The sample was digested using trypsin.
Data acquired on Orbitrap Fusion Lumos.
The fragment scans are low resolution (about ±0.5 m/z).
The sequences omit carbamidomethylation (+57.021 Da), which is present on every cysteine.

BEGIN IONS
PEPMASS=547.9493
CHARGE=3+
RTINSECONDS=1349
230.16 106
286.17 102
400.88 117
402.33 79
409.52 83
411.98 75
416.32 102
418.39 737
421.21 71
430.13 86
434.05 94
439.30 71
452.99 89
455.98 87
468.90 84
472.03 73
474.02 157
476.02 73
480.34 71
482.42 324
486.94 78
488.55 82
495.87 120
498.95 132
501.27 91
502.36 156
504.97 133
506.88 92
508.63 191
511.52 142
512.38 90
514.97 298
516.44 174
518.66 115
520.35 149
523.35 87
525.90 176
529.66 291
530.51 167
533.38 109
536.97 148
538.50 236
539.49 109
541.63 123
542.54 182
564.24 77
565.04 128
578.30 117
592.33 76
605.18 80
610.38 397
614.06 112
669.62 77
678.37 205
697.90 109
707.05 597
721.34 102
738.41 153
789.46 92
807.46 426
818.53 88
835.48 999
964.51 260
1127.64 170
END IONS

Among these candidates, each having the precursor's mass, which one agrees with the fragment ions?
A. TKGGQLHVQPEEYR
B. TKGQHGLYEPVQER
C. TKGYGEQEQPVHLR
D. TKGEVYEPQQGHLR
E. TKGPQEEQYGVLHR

D (TKGEVYEPQQGHLR). Ion types: b and y; matched: 6 for A, 5 for B, 6 for C, 17 for D and 5 for E.

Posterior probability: 99%
Annotation:
m/z 482.42: y4
m/z 610.38: y5
m/z 738.41: y6
m/z 835.48: y7
m/z 418.39: y7++
m/z 964.51: y8
m/z 1127.64: y9
m/z 564.24: y9++
m/z 614.06: y10++
m/z 707.05: y12++
m/z 230.16: b2
m/z 416.32: b4
m/z 807.46: b7
m/z 452.99: b8++
m/z 592.33: y5-H2O
m/z 678.37: b6 or y11++